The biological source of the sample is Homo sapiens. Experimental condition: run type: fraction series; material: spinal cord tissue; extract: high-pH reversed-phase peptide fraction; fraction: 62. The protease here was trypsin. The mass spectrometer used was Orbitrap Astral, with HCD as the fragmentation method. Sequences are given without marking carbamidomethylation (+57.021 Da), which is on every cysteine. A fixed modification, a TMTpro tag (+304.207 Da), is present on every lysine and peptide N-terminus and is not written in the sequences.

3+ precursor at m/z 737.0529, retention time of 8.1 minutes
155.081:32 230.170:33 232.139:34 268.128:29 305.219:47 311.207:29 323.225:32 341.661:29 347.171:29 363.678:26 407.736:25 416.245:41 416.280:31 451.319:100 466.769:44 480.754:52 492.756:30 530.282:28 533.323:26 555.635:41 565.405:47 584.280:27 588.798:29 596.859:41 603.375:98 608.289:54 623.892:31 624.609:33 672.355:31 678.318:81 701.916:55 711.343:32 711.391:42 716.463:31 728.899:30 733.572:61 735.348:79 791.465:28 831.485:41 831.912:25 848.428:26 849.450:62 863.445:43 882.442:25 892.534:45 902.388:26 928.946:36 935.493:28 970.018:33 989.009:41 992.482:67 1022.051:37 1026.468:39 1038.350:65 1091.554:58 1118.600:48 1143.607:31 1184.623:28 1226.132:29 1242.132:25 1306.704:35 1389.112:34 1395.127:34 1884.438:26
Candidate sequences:
1. VAQLDTEGVGSLGPGYEGR | 0.99
Calculated mass: 2208.1347 Da | Explained intensity: 22% | Bonds covered: 9 of 18 | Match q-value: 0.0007 | From protein: Immunoglobulin superfamily member 8 (IGSF8, Q969P0) | Protein positions: 359-377 | Species: Homo sapiens | Observed mass: 2208.137 Da | Peptide ends: one end was not made by the enzyme | Order not shown by the fragments: V1-Q3, T6-G8, G10-S11, P14-E17, G18-R19
Identified fragments: {"b3": 603.38, "y6": 678.32, "y7": 735.35, "y10": 992.48, "y11": 1091.55, "b8": 1118.60, "b5": 831.49, "y2": 232.14, "b4": 716.46, "y8": 848.43}